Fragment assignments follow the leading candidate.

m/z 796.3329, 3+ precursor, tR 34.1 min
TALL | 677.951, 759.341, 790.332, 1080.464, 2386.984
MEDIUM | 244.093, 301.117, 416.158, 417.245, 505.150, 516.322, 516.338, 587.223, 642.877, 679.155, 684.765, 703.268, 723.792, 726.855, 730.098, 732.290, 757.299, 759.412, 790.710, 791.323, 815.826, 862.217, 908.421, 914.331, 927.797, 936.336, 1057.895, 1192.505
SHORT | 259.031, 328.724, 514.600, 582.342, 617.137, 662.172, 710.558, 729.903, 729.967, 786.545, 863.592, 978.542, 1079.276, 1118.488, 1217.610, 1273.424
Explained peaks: 301.117 [internal DQG], 417.245 [y3], 505.150 [internal NFY(ph)], 516.322 [y4], 703.268 [y11-NH3^2], 732.290 [b14-H2O^2], 759.341 [y5], 790.332 [p-H2O^3], 908.421 [b8], 936.336 [b16^2], 1080.464 [b10], 1192.505 [y9], 2386.984 [p]
Best candidate: ADEHVIDQGDDGDNFY(ph)VIER
Confidence in the match: high
Mods: phosphorylation on Y16
Cleavages seen: 6 of 19
From protein: cAMP-dependent protein kinase type II-alpha regulatory subunit (PRKAR2A, P13861)
Taxon: Homo sapiens
Residues whose order the peaks leave open: A1-Q8, G9-D10, G12-F15, I18-R20

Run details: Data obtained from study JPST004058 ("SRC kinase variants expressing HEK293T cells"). Origin (species): Homo sapiens. Recorded for this sample: strain: HEK293T; material: cell lysate; extract: TiO2 phosphopeptide enrichment. Enzymatic digestion was performed using trypsin.